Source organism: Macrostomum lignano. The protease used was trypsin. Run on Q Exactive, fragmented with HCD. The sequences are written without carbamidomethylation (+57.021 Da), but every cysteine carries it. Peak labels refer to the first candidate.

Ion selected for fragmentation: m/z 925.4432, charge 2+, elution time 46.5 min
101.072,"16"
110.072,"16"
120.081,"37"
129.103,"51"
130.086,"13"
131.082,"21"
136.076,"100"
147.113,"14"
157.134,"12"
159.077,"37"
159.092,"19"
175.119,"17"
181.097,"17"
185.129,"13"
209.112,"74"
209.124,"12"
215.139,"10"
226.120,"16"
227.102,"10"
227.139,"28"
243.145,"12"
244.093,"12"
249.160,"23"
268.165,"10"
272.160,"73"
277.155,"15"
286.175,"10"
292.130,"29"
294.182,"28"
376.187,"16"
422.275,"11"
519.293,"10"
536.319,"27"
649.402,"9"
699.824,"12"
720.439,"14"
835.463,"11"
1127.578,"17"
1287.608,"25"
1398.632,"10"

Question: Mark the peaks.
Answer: imm(Y) = 136.076, b3 = 272.160, y1-H2O = 129.103, imm(F) = 120.081, b2 = 159.077, YQ internal = 292.130, y2 = 294.182, y4 = 536.319, y10 = 1287.608, a2 = 131.082, y9 = 1127.578, imm(Q) = 101.072, y2-NH3 = 277.155, y1 = 147.113, y6 = 720.439, AL internal = 185.129, y1-NH3 = 130.086, NK internal = 243.145, y11-NH3 2+ = 699.824, AL-CO internal = 157.134, y3 = 422.275, y7 = 835.463, y11-NH3 = 1398.632, y4-NH3 = 519.293, y5 = 649.402

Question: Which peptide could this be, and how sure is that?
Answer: SALYQCYEDAINKFK
Posterior probability: 99%
Lower-ranked matches: nothing close

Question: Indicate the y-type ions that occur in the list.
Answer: y1, y2, y3, y4, y5, y6, y7, y9 and y10.

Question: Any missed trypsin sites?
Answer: The chain stayed uncut after K13, which makes 1.

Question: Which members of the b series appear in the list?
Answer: b2 and b3.

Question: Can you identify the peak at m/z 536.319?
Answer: The peak at m/z 536.319 comes from y4, that is, the last 4 residues (NKFK), charge 1+.